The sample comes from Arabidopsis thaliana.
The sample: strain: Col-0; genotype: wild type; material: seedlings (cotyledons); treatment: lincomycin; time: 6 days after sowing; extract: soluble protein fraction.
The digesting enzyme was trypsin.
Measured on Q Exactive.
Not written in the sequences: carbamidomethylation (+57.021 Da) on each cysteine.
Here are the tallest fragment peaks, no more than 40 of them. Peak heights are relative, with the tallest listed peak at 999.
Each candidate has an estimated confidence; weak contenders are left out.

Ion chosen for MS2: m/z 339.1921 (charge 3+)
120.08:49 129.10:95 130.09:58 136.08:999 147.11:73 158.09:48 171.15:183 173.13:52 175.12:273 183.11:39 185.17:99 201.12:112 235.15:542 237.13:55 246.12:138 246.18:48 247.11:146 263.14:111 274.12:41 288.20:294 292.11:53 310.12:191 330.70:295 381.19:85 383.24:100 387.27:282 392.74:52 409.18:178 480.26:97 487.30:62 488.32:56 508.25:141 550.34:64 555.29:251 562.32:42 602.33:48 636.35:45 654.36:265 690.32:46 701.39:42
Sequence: VYVVGDHVK (0.99)
Modified residues: none | Chemical formula: C47H74N12O13 | Precursor error: +4.6 ppm | Protein match: Inositol-tetrakisphosphate 1-kinase 1 (ITPK1, Q9SBA5) | Observed mass: 1014.554 Da | Order not shown by the fragments: V1-Y2, G5-D6
Identified fragments: y1-H2O (129.10), y1-NH3 (130.09), Imm-Y (136.08), y1 (147.11), a2 (235.15), int(HV) (237.13), y2 (246.18), b2 (263.14), int(GDH) (310.12), y3 (383.24), int(VGDH) (409.18), y4-H2O (480.26), y5 (555.29), y6-H2O (636.35), y6 (654.36)